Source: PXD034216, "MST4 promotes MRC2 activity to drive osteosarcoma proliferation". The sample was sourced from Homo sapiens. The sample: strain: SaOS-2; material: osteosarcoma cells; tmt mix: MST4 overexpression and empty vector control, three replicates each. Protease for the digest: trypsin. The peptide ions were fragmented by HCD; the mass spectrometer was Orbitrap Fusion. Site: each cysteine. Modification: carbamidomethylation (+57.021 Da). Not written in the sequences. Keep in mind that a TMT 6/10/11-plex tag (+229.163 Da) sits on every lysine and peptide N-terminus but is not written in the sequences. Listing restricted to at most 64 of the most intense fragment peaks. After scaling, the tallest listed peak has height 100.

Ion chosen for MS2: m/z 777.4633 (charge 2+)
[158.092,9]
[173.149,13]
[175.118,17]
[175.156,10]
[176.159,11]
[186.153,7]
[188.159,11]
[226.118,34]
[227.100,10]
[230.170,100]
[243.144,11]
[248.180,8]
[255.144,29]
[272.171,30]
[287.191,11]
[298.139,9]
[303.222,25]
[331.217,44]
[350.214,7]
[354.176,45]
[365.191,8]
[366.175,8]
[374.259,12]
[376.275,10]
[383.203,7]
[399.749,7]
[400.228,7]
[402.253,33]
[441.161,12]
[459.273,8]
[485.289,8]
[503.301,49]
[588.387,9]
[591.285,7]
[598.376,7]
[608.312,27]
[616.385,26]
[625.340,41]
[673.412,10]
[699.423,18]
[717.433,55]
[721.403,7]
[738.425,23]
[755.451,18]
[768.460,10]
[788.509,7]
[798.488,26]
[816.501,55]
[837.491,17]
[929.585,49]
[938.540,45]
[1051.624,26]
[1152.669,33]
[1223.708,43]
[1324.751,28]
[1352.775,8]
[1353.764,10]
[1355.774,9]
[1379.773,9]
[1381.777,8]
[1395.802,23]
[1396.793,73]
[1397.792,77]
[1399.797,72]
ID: TATITVLPQQPR (secure)
Elemental formula: C66[13C]4H121N18[15N]O20
Share of listed intensity explained: 65%
Bonds covered: 10 of 11
Source protein: Tyrosine-protein kinase receptor UFO (AXL, P30530)
Protein positions: 218-229
Neutral mass: 1552.912 Da
Residues whose order the peaks leave open: P8-Q9
Assigned peaks: {"y1-NH3": 158.092, "y1": 175.118, "internal-PQ": 226.118, "cleaved tag": 230.170, "y2-NH3": 255.144, "y2": 272.171, "a1": 303.222, "b1": 331.217, "internal-PQQ": 354.176, "a2": 374.259, "y3-NH3": 383.203, "y3": 400.228, "b2": 402.253, "b3-H2O": 485.289, "b3": 503.301, "a4": 588.387, "b4-H2O": 598.376, "y5-NH3": 608.312, "b4": 616.385, "y5": 625.340, "b5-H2O": 699.423, "b5": 717.433, "y6-NH3": 721.403, "y6": 738.425, "p-H2O²⁺": 768.460, "a6": 788.509, "b6-H2O": 798.488, "b6": 816.501, "y7": 837.491, "b7": 929.585, "y8": 938.540, "y9": 1051.624, "y10": 1152.669, "y11": 1223.708}